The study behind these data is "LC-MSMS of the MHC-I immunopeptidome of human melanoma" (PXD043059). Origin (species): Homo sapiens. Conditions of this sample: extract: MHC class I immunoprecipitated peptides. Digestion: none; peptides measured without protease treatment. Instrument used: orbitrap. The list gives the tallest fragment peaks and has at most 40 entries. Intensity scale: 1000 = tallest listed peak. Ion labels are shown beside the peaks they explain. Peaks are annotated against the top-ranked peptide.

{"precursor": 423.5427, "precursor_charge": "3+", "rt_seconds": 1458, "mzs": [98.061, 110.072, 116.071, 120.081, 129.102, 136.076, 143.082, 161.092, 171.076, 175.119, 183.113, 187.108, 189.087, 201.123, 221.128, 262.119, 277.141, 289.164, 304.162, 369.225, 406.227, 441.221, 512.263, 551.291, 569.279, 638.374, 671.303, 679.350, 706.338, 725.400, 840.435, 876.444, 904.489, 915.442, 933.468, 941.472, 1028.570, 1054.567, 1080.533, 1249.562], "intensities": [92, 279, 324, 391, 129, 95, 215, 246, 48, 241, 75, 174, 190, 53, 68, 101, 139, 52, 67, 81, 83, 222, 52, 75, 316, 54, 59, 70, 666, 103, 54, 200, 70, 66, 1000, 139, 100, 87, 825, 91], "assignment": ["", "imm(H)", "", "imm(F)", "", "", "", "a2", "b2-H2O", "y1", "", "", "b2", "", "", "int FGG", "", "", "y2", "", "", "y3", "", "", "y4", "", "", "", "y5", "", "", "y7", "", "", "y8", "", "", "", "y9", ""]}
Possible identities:
1) STFGGLHQHER, 99%
Formula: C54H81N19O17; Monoisotopic mass: 1267.6058 Da; Source protein: Transcription factor E2-alpha (TCF3, P15923); Protein's organism: Homo sapiens; Residues whose order the peaks leave open: S1-T2, G5-L6